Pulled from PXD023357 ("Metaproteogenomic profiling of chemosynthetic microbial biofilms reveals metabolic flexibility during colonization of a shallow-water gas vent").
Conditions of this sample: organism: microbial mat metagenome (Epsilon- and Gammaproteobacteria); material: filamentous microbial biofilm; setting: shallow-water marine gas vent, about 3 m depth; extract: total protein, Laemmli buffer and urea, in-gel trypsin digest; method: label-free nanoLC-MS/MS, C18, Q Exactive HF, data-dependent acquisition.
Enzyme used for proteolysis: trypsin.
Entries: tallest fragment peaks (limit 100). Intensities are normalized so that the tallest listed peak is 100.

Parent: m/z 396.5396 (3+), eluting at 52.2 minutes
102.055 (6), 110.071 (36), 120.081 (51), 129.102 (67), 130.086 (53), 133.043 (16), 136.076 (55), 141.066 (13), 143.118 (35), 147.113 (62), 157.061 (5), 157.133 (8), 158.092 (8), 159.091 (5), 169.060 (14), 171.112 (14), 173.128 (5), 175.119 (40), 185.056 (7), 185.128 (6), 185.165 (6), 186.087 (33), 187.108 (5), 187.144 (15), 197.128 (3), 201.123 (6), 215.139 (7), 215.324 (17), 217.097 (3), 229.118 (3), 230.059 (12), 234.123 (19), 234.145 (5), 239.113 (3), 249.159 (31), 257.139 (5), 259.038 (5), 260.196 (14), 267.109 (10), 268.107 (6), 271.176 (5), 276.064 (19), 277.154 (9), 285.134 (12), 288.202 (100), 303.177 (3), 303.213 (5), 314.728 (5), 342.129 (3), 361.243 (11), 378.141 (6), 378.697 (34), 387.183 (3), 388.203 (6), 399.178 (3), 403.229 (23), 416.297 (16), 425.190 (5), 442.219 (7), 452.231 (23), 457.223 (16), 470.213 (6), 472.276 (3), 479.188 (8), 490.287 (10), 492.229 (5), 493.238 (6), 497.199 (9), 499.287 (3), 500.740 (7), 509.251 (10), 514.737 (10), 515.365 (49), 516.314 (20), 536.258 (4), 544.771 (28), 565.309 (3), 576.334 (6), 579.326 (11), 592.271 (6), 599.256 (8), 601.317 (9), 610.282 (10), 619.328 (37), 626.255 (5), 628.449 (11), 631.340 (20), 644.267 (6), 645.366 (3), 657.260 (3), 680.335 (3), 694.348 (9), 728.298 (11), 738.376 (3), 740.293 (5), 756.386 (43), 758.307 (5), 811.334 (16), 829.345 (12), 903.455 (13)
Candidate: VANFHEETLK, 0.99
PTMs: none
Monoisotopic mass: 1186.5982 Da
Share of listed intensity explained: 40%
Bonds covered: 9 of 9
Neutral mass: 1186.597 Da
Order not fixed by the main ion series: none
Peak identities:
* 102.055 = imm. E
* 110.071 = imm. H
* 120.081 = imm. F
* 129.102 = y1-H2O
* 130.086 = y1-NH3
* 143.118 = a2
* 147.113 = y1
* 171.112 = b2
* 260.196 = y2
* 361.243 = y3
* 378.697 = y6²⁺
* 399.178 = internal NFH
* 452.231 = y7²⁺
* 470.213 = internal ANFH
* 472.276 = y4-H2O
* 490.287 = y4
* 497.199 = internal HEET
* 500.740 = y8-NH3²⁺
* 509.251 = y8²⁺
* 536.258 = y9-NH3²⁺
* 544.771 = y9²⁺
* 601.317 = y5-H2O
* 619.328 = y5
* 738.376 = y6-H2O
* 756.386 = y6
* 903.455 = y7